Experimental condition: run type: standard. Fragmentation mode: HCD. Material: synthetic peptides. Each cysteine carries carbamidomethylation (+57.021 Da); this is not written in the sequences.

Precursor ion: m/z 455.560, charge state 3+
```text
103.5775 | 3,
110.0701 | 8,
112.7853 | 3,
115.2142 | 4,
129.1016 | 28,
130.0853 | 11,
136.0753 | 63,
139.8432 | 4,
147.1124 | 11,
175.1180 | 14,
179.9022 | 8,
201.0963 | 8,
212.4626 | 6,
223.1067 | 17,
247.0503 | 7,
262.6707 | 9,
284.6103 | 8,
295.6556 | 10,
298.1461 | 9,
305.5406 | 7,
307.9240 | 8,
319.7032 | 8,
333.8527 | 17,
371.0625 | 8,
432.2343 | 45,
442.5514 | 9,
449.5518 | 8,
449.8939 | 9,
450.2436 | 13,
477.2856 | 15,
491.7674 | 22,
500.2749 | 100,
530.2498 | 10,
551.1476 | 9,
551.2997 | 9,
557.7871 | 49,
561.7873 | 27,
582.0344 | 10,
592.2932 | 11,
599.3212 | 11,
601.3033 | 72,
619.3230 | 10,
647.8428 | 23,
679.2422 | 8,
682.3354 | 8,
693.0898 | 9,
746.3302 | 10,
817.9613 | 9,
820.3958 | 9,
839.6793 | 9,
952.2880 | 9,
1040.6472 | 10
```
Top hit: YSDRPSSGPRSR (prob. 90%)
Modified residues: none | Elemental formula: C55H89N21O20 | Calculated mass: 1363.6593 Da | Precursor neutral mass: 1363.658 Da | Order not shown by the fragments: R4-S11
Peak identities:
500.2749  y9++
601.3033  y11++
136.0753  immonium Y
557.7871  y10++
491.7674  y9-NH3++
223.1067  a2
333.8527  y9+++
175.1180  y1
592.2932  y11-H2O++
449.5518  precursor-H2O+++